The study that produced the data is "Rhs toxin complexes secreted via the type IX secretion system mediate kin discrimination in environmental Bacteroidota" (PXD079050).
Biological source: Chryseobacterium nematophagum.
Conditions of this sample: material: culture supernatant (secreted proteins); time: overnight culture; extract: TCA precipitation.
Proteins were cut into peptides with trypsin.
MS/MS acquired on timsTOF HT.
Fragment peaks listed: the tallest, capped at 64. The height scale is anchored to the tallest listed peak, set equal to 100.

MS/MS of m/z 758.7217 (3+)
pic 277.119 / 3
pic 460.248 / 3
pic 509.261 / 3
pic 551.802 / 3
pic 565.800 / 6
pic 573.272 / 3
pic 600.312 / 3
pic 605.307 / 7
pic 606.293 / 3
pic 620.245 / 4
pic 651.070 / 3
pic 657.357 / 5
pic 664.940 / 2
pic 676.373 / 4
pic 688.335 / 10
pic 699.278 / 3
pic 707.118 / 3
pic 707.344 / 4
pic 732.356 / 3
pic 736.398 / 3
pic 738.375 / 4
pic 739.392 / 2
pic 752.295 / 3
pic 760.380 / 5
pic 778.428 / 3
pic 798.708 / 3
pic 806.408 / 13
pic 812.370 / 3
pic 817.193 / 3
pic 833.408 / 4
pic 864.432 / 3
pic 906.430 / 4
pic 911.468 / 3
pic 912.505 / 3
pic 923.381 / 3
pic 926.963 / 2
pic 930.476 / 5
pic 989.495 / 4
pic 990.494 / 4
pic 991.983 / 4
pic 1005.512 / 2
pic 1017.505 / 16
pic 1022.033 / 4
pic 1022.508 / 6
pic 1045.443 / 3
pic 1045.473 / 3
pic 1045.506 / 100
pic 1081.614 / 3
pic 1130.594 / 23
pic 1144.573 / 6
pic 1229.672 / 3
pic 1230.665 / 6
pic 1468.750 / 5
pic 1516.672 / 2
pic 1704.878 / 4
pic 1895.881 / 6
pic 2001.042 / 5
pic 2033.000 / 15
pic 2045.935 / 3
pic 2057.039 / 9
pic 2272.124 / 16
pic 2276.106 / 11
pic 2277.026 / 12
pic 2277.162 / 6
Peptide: VTVVEFMPNIVPVEDEEISK
Confidence: 90%
Molecular formula: C102H164N22O34S
Calculated mass: 2273.1501 Da
Backbone bonds with an ion: 5 of 19
Organism: Chryseobacterium nematophagum
Order taken from the database: V1-M7, P8-N9, P12-D15, E16-K20
Peak assignments:
1045.506,y9
1130.594,b10
1017.505,b9
806.408,b7
2057.039,y18-17
605.307,y5
1144.573,y10
1468.750,y13
657.357,b6-18
1229.672,b11
277.119,int. EF
699.278,int. PVEDEE